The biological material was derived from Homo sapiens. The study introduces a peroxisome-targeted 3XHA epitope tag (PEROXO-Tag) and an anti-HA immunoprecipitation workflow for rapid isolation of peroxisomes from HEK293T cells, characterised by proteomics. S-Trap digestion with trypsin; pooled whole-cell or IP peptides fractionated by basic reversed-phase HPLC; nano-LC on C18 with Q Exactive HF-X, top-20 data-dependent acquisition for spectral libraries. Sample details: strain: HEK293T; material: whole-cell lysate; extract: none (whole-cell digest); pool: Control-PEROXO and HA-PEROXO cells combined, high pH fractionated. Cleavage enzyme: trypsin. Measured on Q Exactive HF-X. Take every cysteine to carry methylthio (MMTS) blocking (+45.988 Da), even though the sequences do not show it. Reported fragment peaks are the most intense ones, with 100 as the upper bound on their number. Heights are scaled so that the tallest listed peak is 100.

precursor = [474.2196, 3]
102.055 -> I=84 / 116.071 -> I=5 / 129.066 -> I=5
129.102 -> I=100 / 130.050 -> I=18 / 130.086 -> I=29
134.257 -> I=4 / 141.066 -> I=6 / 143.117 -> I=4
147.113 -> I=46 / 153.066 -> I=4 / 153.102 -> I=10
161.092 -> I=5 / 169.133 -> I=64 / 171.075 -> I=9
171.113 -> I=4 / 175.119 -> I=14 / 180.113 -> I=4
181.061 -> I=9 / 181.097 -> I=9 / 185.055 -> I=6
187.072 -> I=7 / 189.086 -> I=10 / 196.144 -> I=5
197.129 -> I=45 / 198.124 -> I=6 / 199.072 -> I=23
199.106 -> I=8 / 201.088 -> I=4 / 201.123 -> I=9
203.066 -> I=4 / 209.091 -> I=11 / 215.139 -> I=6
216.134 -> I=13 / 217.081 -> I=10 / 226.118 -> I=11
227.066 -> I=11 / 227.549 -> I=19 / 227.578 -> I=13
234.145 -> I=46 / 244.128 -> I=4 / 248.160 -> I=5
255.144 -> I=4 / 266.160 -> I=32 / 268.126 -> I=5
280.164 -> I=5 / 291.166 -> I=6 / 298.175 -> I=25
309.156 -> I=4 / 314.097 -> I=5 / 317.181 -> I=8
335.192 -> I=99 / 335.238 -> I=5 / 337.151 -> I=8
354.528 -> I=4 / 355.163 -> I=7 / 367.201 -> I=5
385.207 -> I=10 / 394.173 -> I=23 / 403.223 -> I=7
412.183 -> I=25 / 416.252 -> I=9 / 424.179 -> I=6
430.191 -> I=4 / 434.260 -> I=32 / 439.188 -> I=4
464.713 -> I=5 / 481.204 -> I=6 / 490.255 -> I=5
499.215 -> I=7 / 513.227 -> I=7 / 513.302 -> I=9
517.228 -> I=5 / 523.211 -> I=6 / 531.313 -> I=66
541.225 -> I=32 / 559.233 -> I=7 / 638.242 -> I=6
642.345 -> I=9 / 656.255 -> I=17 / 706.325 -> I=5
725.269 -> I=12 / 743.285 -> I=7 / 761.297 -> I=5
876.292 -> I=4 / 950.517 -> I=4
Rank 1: EDKGEDSEPVTSK
Confidence in the match: 99%
Mods: none
Formula: C57H93N15O27
Monoisotopic mass: 1419.6365 Da
Matched intensity: 72%
Bonds covered: 8 of 12
Protein: Protein enabled homolog (ENAH, Q8N8S7)
Location: 471-483
Taxon: Homo sapiens
Neutral mass: 1419.637 Da
Peaks accounted for:
y1-H2O 129.102
y3 335.192
a1 102.055
y5 531.313
internal-PV-CO 169.133
y2 234.145
y1 147.113
internal-PV 197.129
b5-H2O 541.225
y5²⁺ 266.160
y4 434.260
y1-NH3 130.086
b4-H2O 412.183
internal-PVT 298.175
b6-H2O 656.255
y2-H2O 216.134
b2-H2O 227.066
internal-PVTS 385.207
internal-TS 189.086
a2 217.081
y5-H2O 513.302
internal-VT 201.123
y4-H2O 416.252
y6-H2O 642.345
internal-TS-H2O 171.075
y3-H2O 317.181
b5 559.233
internal-GE 187.072
b3-H2O 355.163
b7-H2O 743.285
internal-DS-H2O 185.055
internal-PVT-H2O 280.164
b7 761.297
internal-TS-CO 161.092
b4 430.191
internal-DK 244.128
internal-DS 203.066